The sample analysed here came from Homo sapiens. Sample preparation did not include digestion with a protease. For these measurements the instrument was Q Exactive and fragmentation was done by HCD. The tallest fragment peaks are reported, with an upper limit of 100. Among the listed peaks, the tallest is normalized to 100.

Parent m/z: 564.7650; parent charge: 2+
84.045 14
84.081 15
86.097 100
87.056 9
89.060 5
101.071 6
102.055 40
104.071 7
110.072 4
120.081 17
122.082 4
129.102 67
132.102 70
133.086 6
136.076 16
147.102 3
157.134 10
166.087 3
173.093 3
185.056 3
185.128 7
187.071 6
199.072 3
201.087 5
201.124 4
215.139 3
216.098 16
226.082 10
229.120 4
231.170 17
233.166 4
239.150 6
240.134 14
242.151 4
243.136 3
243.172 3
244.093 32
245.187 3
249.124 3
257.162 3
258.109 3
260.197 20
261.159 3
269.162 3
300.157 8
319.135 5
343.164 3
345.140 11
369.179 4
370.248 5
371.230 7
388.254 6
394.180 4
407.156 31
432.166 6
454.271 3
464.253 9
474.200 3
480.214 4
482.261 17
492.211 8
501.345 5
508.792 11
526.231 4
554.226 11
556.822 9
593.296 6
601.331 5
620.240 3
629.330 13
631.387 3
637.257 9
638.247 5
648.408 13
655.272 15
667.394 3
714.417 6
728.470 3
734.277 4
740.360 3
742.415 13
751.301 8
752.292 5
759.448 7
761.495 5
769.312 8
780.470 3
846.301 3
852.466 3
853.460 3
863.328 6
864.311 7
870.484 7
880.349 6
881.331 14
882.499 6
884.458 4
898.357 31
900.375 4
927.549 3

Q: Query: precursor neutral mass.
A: 1127.515 Da, found by subtracting 1.00728 from the m/z and multiplying the difference by 2.

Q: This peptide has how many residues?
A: 9 residues in total.

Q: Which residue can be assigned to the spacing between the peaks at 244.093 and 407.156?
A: They sit 163.063 apart, and that matches tyrosine (Y) (residue mass 163.063).

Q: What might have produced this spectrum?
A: NEYFTNEVL [0.99]

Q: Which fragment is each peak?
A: L/I immonium at 86.10, y1 at 132.10, E immonium at 102.06, b2 at 244.09, b7 at 898.36, b3 at 407.16, y2 at 231.17, F immonium at 120.08, a2 at 216.10, Y immonium at 136.08, b5 at 655.27, b7-NH3 at 881.33, E-H2O immonium at 84.05, b4 at 554.23, internal TNE at 345.14, b2-H2O at 226.08, b5-H2O at 637.26, a1 at 87.06, internal FTNE at 492.21, b6 at 769.31, b6-H2O at 751.30, b7-H2O at 880.35, b5-NH3 at 638.25, b6-NH3 at 752.29, internal EV-CO at 201.12, internal EV at 229.12, a4 at 526.23, internal NEV at 343.16, internal FT at 249.12

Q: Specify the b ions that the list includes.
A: b2, b3, b4, b5, b6 and b7.